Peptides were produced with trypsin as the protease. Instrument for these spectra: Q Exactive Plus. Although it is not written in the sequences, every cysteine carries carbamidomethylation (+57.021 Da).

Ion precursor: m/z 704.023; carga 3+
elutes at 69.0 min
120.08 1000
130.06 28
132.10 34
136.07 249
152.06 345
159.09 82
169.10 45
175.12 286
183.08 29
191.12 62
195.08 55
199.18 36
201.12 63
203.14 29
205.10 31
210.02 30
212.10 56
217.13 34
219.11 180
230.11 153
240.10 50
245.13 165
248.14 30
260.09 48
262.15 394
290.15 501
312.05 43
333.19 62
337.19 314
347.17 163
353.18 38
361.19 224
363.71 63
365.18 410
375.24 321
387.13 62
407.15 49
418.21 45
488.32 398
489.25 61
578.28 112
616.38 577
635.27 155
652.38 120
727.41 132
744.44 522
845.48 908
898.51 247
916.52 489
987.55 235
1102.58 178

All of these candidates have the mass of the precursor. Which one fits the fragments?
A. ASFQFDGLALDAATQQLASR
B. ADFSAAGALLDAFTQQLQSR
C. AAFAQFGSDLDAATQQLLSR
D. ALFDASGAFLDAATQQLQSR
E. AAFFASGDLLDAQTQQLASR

C, peptide AAFAQFGSDLDAATQQLLSR.

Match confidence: near certain
Peak labels:
- y1, 175.12
- y2, 262.15
- y3, 375.24
- y4, 488.32
- y5, 616.38
- y6, 744.44
- y7, 845.48
- y8, 916.52
- y9, 987.55
- y10, 1102.58
- b3, 290.15
- b4, 361.19
- b5, 489.25
- y2-NH3, 245.13
- y6-NH3, 727.41
- y6-H2O 2+, 363.71
- y8-H2O, 898.51
- a4, 333.19
- internal AF-CO, 191.12
- internal LS, 201.12
- internal FG, 205.10
- internal TQ-H2O, 212.10
- internal AF, 219.11
- internal TQ, 230.11
- internal GSD, 260.09
- internal FAQ, 347.17
- internal FGSD, 407.15
- internal AFAQ, 418.21
- imm F, 120.08